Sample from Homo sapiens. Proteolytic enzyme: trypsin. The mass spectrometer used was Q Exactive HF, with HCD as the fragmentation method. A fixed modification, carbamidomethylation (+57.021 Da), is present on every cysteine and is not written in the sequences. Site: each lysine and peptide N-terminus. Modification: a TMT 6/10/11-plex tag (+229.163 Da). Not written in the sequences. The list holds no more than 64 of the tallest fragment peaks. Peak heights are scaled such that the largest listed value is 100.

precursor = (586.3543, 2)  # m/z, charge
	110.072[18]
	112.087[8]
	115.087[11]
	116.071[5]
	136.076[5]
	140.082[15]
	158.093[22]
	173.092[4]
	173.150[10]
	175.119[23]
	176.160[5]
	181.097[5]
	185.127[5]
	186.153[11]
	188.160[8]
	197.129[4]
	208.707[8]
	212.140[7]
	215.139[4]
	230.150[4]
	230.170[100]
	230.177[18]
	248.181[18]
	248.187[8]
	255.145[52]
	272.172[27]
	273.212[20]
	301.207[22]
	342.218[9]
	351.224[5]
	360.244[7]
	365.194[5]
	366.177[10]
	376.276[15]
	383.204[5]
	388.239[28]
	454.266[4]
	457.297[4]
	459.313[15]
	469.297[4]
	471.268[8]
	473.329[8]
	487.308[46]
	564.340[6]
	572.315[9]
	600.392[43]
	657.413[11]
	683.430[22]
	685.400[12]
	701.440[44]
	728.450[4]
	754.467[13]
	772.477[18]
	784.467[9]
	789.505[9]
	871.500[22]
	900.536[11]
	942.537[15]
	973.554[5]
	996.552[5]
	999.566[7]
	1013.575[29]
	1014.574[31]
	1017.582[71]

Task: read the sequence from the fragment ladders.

The precursor has m/z 586.3543 and charge 2+, which gives a neutral mass of 1170.694 Da.

Starting from water plus a proton (19.018), the y series reads from the C-terminus:
y1 175.119: +156.101 = R
y2 272.172: +97.053 = P
y4 471.268: +199.096 = a gap, perhaps A + Q
y5 572.315: +101.047 = T
y6 685.400: +113.085 = L/I
y7 784.467: +99.067 = V
y8 871.500: +87.033 = S
The whole peptide (MH+) lies 300.20 above the last y ion, matching A with the terminal +229.16

Stepping through the b ions from the N-terminus, beginning from a proton (1.007):
b1 301.207: +300.200 = A with the terminal +229.16
b2 388.239: +87.032 = S
b3 487.308: +99.069 = V
b4 600.392: +113.084 = L/I
b5 701.440: +101.048 = T
b6 772.477: +71.037 = A
b7 900.536: +128.059 = Q
Whole peptide (MH+, less water) minus the last b ion: 253.15 = a gap, perhaps P + R

The assignment is ASVLTAQPR, and calculation gives its mass as 1170.692 Da. These steps cannot tell L from I.

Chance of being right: 99%
Ion assignments:
whole tag	230.170
y2-NH3	255.145
b3	487.308
b5	701.440
b4	600.392
b2	388.239
y2	272.172
y1	175.119
y8	871.500
b5-H2O	683.430
y1-NH3	158.093
b1	301.207
a1	273.212
b6	772.477
a3	459.313
b6-H2O	754.467
y6	685.400
b7	900.536
y7	784.467
y5	572.315
y4	471.268
Imm-R-NH3	112.087
a2	360.244
y3-NH3	383.204
b3-H2O	469.297
LT-H2O internal	197.129
TA internal	173.092
LT internal	215.139